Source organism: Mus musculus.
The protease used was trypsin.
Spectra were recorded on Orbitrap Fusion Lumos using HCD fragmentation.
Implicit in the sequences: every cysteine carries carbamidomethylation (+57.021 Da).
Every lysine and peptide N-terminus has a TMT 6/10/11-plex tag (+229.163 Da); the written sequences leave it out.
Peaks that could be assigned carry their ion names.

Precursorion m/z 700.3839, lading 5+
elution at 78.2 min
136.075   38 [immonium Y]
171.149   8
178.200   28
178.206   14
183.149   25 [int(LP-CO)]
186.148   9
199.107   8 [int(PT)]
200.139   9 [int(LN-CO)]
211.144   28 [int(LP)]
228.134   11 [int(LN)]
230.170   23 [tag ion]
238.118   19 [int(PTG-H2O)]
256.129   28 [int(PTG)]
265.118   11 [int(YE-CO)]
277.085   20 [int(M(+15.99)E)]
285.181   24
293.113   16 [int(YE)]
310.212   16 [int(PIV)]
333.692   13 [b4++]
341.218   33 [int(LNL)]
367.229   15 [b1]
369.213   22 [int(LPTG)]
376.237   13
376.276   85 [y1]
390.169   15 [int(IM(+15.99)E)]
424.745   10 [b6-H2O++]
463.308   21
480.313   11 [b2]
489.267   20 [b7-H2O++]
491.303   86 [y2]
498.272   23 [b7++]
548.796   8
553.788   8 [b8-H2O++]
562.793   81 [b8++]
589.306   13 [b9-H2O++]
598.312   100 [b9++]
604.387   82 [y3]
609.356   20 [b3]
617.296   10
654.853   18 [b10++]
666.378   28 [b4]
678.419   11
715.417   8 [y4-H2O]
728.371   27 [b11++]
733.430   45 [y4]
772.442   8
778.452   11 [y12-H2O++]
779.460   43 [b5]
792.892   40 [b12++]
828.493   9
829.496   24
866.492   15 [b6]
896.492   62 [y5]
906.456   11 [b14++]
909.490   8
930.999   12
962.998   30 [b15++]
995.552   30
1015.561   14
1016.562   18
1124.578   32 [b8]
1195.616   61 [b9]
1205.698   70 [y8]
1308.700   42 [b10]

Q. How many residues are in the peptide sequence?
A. The peptide has 27 residues.

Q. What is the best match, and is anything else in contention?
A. HLEGLSEEAIM(+15.99)ELNLPTGIPIVYELDK [almost certain]

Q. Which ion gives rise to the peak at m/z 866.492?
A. The peak at m/z 866.492 is assigned to b6, which represents the first 6 residues (HLEGLS), charge 1+.

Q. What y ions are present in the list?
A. y1, y2, y3, y4, y5 and y8.

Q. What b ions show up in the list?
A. b1, b2, b3, b4, b5, b6, b7, b8, b9, b10, b11, b12, b14 and b15.

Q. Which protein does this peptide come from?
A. Phosphoglycerate mutase 1 (Pgam1, Q9DBJ1), residues 196 to 222.